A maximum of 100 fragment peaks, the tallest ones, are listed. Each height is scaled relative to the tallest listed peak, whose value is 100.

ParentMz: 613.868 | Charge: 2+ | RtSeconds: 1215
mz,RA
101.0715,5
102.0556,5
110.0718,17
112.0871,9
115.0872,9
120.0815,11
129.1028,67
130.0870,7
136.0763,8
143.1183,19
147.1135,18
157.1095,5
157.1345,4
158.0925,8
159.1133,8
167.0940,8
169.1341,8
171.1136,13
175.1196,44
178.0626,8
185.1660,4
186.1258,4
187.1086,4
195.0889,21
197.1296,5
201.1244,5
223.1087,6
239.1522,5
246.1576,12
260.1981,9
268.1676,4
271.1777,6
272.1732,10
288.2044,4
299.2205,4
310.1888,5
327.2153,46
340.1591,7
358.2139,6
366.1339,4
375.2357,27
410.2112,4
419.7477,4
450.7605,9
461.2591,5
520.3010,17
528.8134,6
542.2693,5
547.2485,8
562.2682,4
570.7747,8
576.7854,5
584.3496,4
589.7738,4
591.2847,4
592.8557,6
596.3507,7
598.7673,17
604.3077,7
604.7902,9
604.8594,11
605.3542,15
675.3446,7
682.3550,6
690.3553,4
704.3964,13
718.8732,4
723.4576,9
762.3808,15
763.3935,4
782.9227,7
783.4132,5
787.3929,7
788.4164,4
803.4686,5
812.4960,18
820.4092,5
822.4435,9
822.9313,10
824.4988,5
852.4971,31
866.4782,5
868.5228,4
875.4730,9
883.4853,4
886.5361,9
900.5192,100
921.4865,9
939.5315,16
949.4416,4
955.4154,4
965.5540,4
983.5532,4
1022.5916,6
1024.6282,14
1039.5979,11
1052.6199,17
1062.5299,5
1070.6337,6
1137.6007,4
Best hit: AVRPVSIESLR (0.99)
Modified residues: none | Calculated monoisotopic mass: 1225.7143 Da | From protein: Response regulator (DVU_2580, Q728M3) | Location: 69-79 | Protein's organism: Nitratidesulfovibrio vulgaris | Precursor neutral mass: 1225.721 Da | Peptide ends: one end was not made by the enzyme | Order not fixed by the main ion series: A1-V2, S6-I7
Ion assignments: Imm-E = 102.0556 | Imm-R-NH3 = 112.0871 | a2+ = 143.1183 | y1-H2O+ = 157.1095 | y1-NH3+ = 158.0925 | internal VS-CO = 159.1133 | internal PV-CO = 169.1341 | b2+ = 171.1136 | y1+ = 175.1196 | internal VS = 187.1086 | internal PV = 197.1296 | internal SI = 201.1244 | y2-NH3+ = 271.1777 | y2+ = 288.2044 | a3+ = 299.2205 | b3-NH3+ = 310.1888 | b3+ = 327.2153 | y3-NH3+ = 358.2139 | y3+ = 375.2357 | y8++ = 450.7605 | b9-H2O++ = 461.2591 | y9-NH3++ = 520.3010 | y9++ = 528.8134 | parent-H2O++ = 604.8594 | parent-NH3++ = 605.3542 | y6+ = 704.3964 | b7+ = 723.4576 | y7+ = 803.4686 | a8+ = 824.4988 | b8+ = 852.4971 | y8-NH3+ = 883.4853 | y8+ = 900.5192 | b9+ = 939.5315 | y9-NH3+ = 1039.5979 | b10+ = 1052.6199

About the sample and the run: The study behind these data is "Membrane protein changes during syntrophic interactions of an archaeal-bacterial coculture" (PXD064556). Species listed for the study: Nitratidesulfovibrio vulgaris str. Hildenborough and Methanococcus maripaludis S2. Experimental condition: material: whole cells; medium: CCMA medium, anaerobic, 37 °C; time: stationary phase. The proteins underwent trypsin digestion. Note that the data were acquired on Orbitrap Exploris 480 with HCD fragmentation.